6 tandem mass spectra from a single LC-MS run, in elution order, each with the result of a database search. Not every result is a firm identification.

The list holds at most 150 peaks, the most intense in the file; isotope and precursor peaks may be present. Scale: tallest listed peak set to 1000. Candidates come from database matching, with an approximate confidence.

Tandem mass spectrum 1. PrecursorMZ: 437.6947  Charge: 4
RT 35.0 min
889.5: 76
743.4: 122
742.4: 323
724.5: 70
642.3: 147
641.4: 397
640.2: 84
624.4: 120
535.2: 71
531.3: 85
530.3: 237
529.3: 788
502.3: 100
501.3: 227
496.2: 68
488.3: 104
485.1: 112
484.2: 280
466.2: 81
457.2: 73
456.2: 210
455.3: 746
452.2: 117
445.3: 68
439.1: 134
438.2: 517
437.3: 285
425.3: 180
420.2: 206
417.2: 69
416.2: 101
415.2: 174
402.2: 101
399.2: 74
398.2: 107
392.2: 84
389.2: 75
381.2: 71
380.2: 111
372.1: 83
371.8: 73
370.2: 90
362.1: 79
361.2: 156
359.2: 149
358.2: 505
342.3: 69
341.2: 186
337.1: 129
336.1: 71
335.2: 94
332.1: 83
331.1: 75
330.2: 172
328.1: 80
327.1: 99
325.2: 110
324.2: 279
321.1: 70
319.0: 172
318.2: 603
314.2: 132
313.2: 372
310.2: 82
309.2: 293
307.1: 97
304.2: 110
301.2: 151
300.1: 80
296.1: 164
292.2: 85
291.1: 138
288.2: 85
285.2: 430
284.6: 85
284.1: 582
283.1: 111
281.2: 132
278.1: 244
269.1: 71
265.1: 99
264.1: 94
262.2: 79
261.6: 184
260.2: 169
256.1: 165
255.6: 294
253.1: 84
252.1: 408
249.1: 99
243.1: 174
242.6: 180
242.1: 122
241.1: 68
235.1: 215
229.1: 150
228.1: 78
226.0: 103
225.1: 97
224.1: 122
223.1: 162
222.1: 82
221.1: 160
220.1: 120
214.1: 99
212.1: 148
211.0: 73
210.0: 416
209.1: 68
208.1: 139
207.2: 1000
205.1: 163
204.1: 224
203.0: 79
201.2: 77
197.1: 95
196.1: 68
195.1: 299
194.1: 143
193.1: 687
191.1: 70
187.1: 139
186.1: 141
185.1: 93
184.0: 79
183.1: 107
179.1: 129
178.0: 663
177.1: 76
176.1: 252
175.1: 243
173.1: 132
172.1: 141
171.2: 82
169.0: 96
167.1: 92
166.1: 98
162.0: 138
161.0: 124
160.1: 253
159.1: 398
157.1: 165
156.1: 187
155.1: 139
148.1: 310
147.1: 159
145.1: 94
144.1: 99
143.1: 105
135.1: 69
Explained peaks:
529.3: b4
455.3: y4
193.1: a1
318.2: y3
358.2: b2
159.1: immonium W
641.4: y5
742.4: y6
530.3: b4 isotope
204.1: y2
456.2: y4 isotope
415.2: b3
330.2: a2
221.1: b1
147.1: y1
359.2: b2 isotope
642.3: y5 isotope
186.1: y2-H2O
743.4: y6 isotope
228.1: y4++
889.5: y7
371.8: y6++
724.5: y6-H2O
Peptide candidates: {"[Carbamidomethyl]-YHGNAGDSFTWHNGK": "weak, 60%", "YH[Carbamidomethyl]GNAGDSFTWHNGK": "very weak, 25%"}
These differ only in where the modification sits.

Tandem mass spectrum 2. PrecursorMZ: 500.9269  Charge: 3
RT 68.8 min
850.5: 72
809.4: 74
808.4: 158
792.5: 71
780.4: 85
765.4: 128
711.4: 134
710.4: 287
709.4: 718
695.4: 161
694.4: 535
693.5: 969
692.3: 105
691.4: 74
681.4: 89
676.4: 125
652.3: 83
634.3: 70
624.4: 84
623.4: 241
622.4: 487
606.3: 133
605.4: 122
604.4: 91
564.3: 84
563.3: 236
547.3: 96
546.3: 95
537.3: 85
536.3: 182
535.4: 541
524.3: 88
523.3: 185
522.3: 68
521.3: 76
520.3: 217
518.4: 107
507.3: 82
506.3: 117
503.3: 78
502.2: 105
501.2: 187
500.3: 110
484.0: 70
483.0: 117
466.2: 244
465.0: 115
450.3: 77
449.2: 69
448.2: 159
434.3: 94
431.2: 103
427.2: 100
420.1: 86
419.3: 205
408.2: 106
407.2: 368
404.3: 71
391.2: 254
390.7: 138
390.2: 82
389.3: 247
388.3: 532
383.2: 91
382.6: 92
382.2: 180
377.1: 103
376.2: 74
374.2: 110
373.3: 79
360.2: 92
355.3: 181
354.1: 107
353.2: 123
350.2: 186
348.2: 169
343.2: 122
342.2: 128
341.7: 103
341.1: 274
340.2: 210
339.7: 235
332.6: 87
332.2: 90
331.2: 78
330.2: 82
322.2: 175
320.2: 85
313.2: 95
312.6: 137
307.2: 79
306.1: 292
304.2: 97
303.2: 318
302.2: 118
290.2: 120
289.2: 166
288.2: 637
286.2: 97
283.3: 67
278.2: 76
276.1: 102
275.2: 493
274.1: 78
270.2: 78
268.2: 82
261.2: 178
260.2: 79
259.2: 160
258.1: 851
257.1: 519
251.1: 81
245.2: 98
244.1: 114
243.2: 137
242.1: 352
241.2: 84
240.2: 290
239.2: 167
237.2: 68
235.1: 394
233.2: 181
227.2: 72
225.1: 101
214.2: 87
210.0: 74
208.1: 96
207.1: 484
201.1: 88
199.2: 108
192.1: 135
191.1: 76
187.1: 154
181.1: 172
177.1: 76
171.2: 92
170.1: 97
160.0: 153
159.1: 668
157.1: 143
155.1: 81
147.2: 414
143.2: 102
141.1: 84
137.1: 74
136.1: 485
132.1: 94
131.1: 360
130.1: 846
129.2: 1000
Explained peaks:
129.2: y1-H2O
693.5: y6
709.4: b5
159.1: immonium W
535.4: y4
694.4: y6 isotope
388.3: y3
257.1: y2-H2O
275.2: y2
622.4: y5
136.1: immonium Y
147.2: y1
303.2: b2
710.4: b5 isotope
466.2: b3
623.4: y5 isotope
536.3: y4 isotope
448.2: b3-H2O
808.4: b6
518.4: y9++ or y4-NH3
692.3: b5-NH3
286.2: b2-NH3
652.3: b4
809.4: b6 isotope
691.4: b5-H2O
792.5: y7
634.3: b4-H2O
Peptide candidates: {"[Carbamyl]-MKYWGVASFLQK": "strong, 85%"}
Mods: carbamylation on the N-terminus | Molecular formula: C71H105N17O17S | Explained intensity: 35% | Order not fixed by the main ion series: M1-K2

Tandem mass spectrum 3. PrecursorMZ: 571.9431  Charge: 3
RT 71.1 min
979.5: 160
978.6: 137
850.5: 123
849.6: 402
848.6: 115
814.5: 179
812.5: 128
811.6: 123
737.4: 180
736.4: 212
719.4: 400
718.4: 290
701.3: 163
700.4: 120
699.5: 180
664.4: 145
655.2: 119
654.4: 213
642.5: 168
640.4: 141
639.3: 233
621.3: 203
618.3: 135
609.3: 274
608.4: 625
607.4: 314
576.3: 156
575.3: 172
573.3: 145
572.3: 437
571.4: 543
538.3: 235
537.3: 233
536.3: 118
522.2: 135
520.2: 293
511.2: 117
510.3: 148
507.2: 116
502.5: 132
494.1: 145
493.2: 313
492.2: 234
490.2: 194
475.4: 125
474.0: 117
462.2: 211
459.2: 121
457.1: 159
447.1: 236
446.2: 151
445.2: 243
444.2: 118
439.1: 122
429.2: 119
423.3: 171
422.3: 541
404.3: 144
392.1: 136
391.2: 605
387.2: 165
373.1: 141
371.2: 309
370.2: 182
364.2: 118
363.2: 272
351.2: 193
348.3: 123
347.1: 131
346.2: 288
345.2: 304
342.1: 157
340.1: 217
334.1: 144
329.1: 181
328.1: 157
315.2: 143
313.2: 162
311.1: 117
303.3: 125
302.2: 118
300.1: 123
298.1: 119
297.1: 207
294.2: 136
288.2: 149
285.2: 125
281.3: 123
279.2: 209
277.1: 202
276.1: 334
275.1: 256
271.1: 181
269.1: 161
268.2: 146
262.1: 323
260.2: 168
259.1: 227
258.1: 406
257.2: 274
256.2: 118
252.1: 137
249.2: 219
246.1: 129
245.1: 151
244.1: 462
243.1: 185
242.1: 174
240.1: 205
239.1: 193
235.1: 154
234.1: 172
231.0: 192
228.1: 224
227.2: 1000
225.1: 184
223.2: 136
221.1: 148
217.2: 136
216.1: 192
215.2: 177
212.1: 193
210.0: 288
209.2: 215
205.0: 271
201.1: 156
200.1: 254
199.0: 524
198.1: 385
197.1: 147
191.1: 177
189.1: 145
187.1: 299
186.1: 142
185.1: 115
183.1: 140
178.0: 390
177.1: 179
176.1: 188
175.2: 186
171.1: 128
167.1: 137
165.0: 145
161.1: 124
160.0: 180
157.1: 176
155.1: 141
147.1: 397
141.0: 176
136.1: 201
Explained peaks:
608.4: y5
391.2: b4
422.3: y3
244.1: b3-H2O
849.6: y7
719.4: y6-NH3
147.1: y1
262.1: b3
520.2: b5-H2O or y4-NH3
609.3: y5 isotope
257.2: y2-H2O
205.0: b2
275.1: y2
538.3: b5 or y9++
537.3: y4
639.3: b6
736.4: y6 or b7
621.3: b6-H2O
234.1: a3
423.3: y3 isotope
404.3: y3-H2O
373.1: b4-H2O
978.6: y8 or b9
392.1: b4 isotope
850.5: y7 isotope
Peptide candidates: {"FGGEFTPELQAN[Deamidated]FQK": "strong, 95%"}
Mods: deamidation on N12 | Molecular formula: C79H112N18O25 | Explained intensity: 23% | Order not fixed by the main ion series: F1-G2, F5-T6, P7-E8, L9-Q10

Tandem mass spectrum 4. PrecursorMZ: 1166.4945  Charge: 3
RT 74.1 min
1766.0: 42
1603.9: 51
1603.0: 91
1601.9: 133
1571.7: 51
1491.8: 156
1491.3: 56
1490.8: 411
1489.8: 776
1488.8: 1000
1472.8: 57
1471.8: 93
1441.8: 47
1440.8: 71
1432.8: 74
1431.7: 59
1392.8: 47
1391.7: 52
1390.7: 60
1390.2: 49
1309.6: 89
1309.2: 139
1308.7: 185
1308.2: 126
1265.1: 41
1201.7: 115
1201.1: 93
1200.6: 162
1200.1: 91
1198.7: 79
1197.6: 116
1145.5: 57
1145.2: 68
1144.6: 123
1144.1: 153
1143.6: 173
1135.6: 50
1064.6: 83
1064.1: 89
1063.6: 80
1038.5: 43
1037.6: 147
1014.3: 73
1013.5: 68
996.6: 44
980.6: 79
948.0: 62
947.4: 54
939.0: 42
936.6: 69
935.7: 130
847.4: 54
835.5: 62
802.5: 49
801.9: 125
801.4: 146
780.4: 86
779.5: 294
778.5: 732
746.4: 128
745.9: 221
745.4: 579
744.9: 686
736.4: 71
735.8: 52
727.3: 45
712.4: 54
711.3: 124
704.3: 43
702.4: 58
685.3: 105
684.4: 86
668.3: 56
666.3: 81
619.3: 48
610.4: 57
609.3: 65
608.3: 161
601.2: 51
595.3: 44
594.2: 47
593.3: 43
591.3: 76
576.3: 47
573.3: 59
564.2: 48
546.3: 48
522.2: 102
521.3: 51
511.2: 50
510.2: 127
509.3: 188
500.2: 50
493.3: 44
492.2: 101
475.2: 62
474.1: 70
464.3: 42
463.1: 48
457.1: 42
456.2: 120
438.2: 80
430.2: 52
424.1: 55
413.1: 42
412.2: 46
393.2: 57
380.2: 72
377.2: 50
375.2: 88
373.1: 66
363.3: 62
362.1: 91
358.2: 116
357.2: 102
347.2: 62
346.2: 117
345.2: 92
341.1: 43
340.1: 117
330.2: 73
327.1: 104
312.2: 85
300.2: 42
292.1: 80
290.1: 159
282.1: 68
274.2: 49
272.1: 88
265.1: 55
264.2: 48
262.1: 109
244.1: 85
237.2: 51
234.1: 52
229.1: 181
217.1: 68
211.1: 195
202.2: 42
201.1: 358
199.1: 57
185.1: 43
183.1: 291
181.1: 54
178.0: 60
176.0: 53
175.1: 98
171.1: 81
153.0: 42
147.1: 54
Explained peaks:
1488.8: y13
1489.8: y13 isotope
778.5: y7
744.9: y13++
201.1: a2
779.5: y7 isotope
211.1: b2-H2O
509.3: y4
229.1: b2
1143.6: y19++
608.3: y5
1037.6: y10
801.4: y14++
1601.9: y14
1308.2: y22++
346.2: y3
1197.6: y11
358.2: b3
492.2: y4-NH3
175.1: y1
1471.8: y13-NH3
1200.1: y20++
1603.0: y14 isotope
1063.6: y18++
1198.7: y11 isotope
980.6: y9
330.2: a3
609.3: y5 isotope
702.4: b6-H2O
1472.8: y13-NH3 isotope
500.2: b4-H2O
619.3: b5
493.3: y4-NH3 isotope
1038.5: y10 isotope
Peptide candidates: {"EVEC[Carbamidomethyl]TTYSEIC[Carbamidomethyl]TMEYIPH[Carbamidomethyl]C[Carbamidomethyl]GSDGIVYGNR": "moderate, 65%", "EVEC[Carbamidomethyl]TTYSEIC[Carbamidomethyl]TMEYLPH[Carbamidomethyl]C[Carbamidomethyl]GSDGIVYGNR": "very weak, 5%"}
Mass alone cannot separate the I and L versions.

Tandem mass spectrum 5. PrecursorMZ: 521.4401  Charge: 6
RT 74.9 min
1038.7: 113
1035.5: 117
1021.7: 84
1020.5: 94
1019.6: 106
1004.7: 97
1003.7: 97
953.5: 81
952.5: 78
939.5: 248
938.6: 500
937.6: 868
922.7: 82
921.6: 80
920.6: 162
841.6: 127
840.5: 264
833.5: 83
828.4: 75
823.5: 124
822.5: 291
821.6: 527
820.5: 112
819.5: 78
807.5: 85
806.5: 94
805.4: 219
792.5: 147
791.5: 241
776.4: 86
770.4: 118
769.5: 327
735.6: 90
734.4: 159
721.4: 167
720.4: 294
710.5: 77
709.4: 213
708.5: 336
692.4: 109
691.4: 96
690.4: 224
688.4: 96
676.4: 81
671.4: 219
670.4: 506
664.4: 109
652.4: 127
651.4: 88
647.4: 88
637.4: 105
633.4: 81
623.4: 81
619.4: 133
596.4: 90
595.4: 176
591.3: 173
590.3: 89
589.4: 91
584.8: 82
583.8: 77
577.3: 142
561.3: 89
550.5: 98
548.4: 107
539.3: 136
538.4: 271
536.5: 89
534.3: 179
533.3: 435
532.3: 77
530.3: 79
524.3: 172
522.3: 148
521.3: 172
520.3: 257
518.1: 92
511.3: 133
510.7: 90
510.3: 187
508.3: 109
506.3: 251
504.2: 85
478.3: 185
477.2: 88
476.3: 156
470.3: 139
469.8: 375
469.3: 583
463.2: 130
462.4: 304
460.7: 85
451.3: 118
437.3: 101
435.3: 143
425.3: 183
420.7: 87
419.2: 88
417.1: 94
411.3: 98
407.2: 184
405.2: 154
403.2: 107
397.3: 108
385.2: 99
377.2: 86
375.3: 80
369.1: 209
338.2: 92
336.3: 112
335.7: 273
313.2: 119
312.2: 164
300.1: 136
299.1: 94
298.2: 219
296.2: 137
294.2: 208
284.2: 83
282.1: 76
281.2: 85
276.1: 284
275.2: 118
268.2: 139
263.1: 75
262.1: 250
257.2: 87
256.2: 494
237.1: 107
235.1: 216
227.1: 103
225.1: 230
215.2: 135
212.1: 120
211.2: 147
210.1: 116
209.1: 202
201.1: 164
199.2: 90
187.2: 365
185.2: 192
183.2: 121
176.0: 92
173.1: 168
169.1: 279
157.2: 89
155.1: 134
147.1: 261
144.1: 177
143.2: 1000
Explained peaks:
143.2: a1
937.6: y9
469.3: y9++
821.6: b7
670.4: y6
938.6: y9 isotope
256.2: a2
533.3: y5
708.5: b6
769.5: y7
462.4: y4
840.5: y8
147.1: y1
262.1: y2
671.4: y6 isotope
534.3: y5 isotope
595.4: b5
920.6: b8
463.2: y4 isotope
841.6: y8 isotope
770.4: y7 isotope
1038.7: y10
820.5: b14++
508.3: b4
596.4: b5 isotope
375.3: y3
921.6: b8 isotope
Peptide candidates: {"[Carbamidomethyl]-LLSHSLLVTLAC[Carbamidomethyl]HHPSDFTPAVHASLDK": "weak, 60%", "LLSH[Carbamidomethyl]SLLVTLAC[Carbamidomethyl]HHPSDFTPAVHASLDK": "very weak, 10%"}
These differ only in where the modification sits.

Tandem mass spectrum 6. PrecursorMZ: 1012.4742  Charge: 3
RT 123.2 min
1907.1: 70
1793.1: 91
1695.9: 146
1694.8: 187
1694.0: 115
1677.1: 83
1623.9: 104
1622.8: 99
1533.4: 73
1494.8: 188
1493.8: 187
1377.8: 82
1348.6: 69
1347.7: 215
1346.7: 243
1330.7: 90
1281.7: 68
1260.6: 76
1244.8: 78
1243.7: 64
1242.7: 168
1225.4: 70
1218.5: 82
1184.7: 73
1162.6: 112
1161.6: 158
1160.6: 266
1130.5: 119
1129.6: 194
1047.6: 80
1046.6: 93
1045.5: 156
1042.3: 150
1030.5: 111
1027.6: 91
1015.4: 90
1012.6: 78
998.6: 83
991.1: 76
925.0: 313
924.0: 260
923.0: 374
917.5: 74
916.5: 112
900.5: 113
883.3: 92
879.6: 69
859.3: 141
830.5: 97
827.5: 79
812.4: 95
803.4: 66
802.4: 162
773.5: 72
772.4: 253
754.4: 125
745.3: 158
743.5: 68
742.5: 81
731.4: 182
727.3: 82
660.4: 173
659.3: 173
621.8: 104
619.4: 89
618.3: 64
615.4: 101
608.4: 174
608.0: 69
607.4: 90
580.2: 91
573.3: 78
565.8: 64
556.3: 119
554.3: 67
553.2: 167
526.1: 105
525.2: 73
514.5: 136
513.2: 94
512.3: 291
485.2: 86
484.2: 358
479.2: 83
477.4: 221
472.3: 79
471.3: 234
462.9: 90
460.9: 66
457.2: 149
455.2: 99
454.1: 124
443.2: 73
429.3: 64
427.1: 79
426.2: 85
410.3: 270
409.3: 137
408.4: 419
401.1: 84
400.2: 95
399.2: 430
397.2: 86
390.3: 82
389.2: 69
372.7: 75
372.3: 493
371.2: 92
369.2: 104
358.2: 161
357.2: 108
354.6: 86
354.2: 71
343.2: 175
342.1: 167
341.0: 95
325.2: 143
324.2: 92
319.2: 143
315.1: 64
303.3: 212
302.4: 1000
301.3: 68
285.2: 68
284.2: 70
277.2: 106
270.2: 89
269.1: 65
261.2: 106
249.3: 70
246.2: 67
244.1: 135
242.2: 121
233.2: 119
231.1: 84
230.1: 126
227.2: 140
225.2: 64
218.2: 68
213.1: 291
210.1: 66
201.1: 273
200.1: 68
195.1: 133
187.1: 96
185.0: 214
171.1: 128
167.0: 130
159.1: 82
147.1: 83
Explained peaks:
372.3: y4-H2O
399.2: b4
484.2: a5
213.1: b2
512.3: b5
1160.6: y11
772.4: b7
1346.7: y13
477.4: y5
1347.7: y13 isotope
185.0: a2
1129.6: b10
1494.8: y14 isotope
1493.8: y14
608.4: y6
659.3: b6
1242.7: b11
342.1: b3
802.4: y8
745.3: y7
1161.6: y11 isotope
1045.5: y10
319.2: y3
195.1: b2-H2O
754.4: b7-H2O
1130.5: b10 isotope
1694.0: y16
900.5: b8
916.5: y9
1623.9: y15 isotope
1622.8: y15
400.2: b4 isotope
513.2: b5 isotope
1046.6: y10 isotope
371.2: a4
324.2: b3-H2O
1015.4: b9
147.1: y1
390.3: y4
917.5: y9 isotope
773.5: b7 isotope
218.2: y2
301.3: y3-H2O
803.4: y8 isotope
1243.7: b11 isotope
Peptide candidates: {"DPEGLFLQDNIVAEFSVDENGHMSATAK picked at isotope +1": "moderate, 80%"}

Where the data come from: enzyme=trypsin. How were the ions fragmented? By HCD. Low-resolution MS/MS; allow 0.5 m/z on fragment masses.